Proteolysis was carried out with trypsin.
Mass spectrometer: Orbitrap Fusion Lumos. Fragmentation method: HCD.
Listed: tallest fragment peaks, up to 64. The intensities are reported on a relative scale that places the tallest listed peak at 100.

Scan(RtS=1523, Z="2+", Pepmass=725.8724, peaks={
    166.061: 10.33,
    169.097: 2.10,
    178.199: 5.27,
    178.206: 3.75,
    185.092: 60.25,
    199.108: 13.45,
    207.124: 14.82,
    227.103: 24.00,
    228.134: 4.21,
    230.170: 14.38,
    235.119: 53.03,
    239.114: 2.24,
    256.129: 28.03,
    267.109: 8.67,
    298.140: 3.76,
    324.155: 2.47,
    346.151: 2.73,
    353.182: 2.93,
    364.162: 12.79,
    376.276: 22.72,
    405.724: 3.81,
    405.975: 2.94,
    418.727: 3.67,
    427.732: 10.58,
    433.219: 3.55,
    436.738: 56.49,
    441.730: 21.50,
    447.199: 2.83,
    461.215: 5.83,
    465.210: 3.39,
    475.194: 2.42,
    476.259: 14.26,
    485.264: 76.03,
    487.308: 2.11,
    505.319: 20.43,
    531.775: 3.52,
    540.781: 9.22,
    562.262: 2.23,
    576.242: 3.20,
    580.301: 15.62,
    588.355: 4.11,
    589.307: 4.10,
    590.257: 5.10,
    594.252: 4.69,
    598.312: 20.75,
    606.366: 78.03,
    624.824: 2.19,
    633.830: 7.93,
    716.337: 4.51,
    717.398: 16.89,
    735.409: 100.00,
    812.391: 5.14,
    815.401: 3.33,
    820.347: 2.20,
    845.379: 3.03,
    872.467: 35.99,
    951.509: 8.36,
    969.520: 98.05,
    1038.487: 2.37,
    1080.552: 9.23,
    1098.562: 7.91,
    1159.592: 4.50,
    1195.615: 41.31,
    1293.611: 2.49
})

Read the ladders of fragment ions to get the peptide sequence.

Precursor record: m/z 725.8724 | charge 2+ | neutral mass 1449.730 Da.

The y series goes from the C-terminus, and its starting value is water plus a proton (19.018):
y1 376.276: +357.258 = K(+229.16)
y2 505.319: +129.043 = E
y3 606.366: +101.047 = T
y4 735.409: +129.043 = E
y5 872.467: +137.058 = H
y6 969.520: +97.053 = P
y7 1098.562: +129.042 = E
y8 1195.615: +97.053 = P
From the final y ion to the full peptide (MH+): 255.12 = a gap that this step does not resolve

The b-ion series, read from the N-terminus, with a start of 1.007 (one proton):
b2 185.092: +184.085 = a gap that could be P + S
b3 256.129: +71.037 = A
b4 353.182: +97.053 = P
b? 716.337: +363.155 = a gap that this step does not resolve
b? 845.379: +129.042 = E
Step from the last b ion to MH+ less water: 587.35 = a gap that this step does not resolve

So far the sequence reads [gap 184.085]APEPHETEK[TMT6plex], with masses in place of the unread parts.

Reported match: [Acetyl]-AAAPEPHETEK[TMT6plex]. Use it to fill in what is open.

- [Acetyl]-AA: calculated 184.085, observed 184.085
Peptide mass: 1449.730 Da (calculated).

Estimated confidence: very high, 99%
Fragment ions: AP internal (169.097), b2 (185.092), PE-CO internal (199.108), PH-CO internal (207.124), PE internal (227.103), a3 (228.134), whole tag (230.170), PH internal (235.119), HE-CO internal (239.114), b3 (256.129), HE internal (267.109), APE internal (298.140), PEP internal (324.155), EPH-H2O internal (346.151), b4 (353.182), EPH internal (364.162), y1 (376.276), y5-H2O++ (427.732), y5++ (436.738), PEPH internal (461.215), PHET internal (465.210), y6-H2O++ (476.259), y6++ (485.264), y2-H2O (487.308), y2 (505.319), y7-H2O++ (540.781), y3-H2O (588.355), y8-H2O++ (589.307), PEPHE internal (590.257), PHETE internal (594.252), y8++ (598.312), y3 (606.366), y9-H2O++ (624.824), y9++ (633.830), b7 (716.337), y4-H2O (717.398), y4 (735.409), b8 (845.379), y5 (872.467), y6-H2O (951.509), y6 (969.520), y7-H2O (1080.552), y7 (1098.562), y8 (1195.615)